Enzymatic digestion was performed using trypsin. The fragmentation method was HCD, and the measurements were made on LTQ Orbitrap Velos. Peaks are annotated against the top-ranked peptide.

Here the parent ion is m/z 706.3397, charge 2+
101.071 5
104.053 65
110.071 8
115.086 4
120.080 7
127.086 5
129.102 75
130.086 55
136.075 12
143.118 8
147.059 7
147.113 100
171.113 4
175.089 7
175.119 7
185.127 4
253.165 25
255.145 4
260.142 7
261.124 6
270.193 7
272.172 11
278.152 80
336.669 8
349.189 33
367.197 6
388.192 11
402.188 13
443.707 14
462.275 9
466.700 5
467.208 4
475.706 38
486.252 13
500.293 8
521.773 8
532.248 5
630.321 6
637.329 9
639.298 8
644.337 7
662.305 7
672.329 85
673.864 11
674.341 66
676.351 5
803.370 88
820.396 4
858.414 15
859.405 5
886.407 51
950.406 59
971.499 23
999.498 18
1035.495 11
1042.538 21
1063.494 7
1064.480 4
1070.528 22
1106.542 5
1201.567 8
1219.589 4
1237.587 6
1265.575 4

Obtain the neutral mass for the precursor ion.
It is 1410.665 Da, since (m/z − 1.00728) × 2 gives that value.

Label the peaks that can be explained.
147.11,y1
278.15,y2
349.19,y3
462.28,y4
270.19,b2
672.33,b6
336.67,b6++
803.37,b7
402.19,b7++
950.41,b8
475.71,b8++
1063.49,b9
532.25,b9++
1265.58,b11
129.10,y1-H2O
130.09,y1-NH3
260.14,y2-H2O
261.12,y2-NH3
676.35,y6-CH4SO
253.17,b2-NH3
886.41,b8-CH4SO
466.70,b8-H2O++
999.50,b9-CH4SO
1070.53,b10-CH4SO
1201.57,b11-CH4SO
644.34,a6
1035.50,a9
674.34,prec-CH4SO++
185.13,int(LA)
104.05,immonium M

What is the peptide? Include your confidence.
LRTEGDMM(+15.99)LAMK (0.99)

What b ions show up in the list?
b2, b6, b7, b8, b9 and b11.